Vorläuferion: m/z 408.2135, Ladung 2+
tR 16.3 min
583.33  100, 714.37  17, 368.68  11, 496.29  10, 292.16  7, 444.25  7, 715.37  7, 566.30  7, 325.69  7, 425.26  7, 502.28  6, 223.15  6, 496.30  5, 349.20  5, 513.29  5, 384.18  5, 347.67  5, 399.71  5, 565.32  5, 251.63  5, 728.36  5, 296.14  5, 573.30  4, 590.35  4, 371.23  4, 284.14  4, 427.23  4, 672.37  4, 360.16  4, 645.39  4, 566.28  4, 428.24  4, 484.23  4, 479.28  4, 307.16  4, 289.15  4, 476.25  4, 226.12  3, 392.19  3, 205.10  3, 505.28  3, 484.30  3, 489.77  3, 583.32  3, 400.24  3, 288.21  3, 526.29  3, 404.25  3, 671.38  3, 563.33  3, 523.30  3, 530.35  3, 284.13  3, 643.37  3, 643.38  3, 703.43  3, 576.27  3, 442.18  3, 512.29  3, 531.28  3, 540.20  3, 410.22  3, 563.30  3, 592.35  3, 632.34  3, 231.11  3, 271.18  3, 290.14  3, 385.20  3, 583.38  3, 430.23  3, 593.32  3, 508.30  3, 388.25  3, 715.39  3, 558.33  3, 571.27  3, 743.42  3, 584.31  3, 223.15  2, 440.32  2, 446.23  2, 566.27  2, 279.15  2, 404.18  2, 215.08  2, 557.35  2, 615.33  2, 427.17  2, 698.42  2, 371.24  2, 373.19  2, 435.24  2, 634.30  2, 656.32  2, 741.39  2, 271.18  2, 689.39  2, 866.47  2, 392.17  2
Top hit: TMSAHLR - 0.98
Modified residues: none
Error: +0.6 ppm
Bond coverage: 5 of 6
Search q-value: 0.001
Protein: KH and PIN-domain containing protein (NEF87_000660, A0ABY6HLX1)
Position in protein: 170-176
Species: Candidatus Lokiarchaeum
Precursor neutral mass: 814.412 Da
Residues the ladder does not order: L6-R7
Fragment ions: a2+ 205.10; y2-NH3+ 271.18; y2+ 288.21; y5++ 292.16; precursor-NH3++ 399.71; y3+ 425.26; int(MSAH) 427.17; y4-NH3+ 479.28; y4+ 496.30; y5-H2O+ 565.32; y5-NH3+ 566.30; y5+ 583.33; y6+ 714.37

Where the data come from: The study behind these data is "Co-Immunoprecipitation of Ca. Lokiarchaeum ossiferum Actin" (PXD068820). The sample analysed here came from Candidatus Lokiarchaeum ossiferum. Proteolysis: trypsin. Spectrometer: timsTOF HT.